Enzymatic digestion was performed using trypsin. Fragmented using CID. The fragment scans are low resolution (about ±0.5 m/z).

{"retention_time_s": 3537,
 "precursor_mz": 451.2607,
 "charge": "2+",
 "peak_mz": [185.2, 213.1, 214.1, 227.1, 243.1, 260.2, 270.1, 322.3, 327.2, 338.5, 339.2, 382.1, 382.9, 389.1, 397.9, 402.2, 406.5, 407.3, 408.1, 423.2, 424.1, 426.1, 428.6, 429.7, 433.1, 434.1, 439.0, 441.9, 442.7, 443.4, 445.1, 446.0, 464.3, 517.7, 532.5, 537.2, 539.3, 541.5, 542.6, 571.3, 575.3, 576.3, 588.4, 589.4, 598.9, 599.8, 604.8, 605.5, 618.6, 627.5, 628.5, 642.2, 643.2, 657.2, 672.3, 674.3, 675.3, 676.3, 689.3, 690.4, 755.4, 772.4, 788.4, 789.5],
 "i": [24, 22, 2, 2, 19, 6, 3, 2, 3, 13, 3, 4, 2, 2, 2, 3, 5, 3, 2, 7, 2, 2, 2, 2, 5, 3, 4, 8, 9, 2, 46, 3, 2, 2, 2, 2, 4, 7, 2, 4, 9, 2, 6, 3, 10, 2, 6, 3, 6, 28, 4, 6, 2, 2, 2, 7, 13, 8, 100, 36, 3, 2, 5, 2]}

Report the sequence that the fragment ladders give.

Precursor m/z = 451.2607, charge = 2+, neutral mass = 900.507 Da.

y-ion series, C-terminus onward, starting at 19.018 (water plus a proton):
y2 260.2: +241.2 = tentatively K/Q + L/I, order unknown
y3 389.1: +128.9 = E
y4 575.3: +186.2 = W
y5 689.3: +114.0 = N
y6 788.4: +99.1 = V
Final y -> MH+: 113.1 = L/I

b ions: N-terminus first, starting mass one proton (1.007):
b2 213.1: +212.1 = tentatively D + P, or L/I + V, order unknown
b3 327.2: +114.1 = N
b5 642.2: +315.0 = tentatively E + W, order unknown
b6 755.4: +113.2 = L/I
Subtracting water and the last b ion from MH+: 128.1 = K/Q

LVNWELK, calculated mass 900.507 Da, is the peptide that was matched. The steps do not tell L from I or K from Q, so the letters chosen there are not shown by the ladders.

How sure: very strong, 98%
Fragment ions: [(689.3, "y5"), (690.4, "y5 isotope"), (185.2, "a2"), (213.1, "b2"), (243.1, "y2-17"), (575.3, "y4"), (260.2, "y2"), (642.2, "b5"), (788.4, "y6"), (327.2, "b3"), (755.4, "b6"), (389.1, "y3"), (789.5, "y6 isotope"), (576.3, "y4 isotope"), (643.2, "b5 isotope")]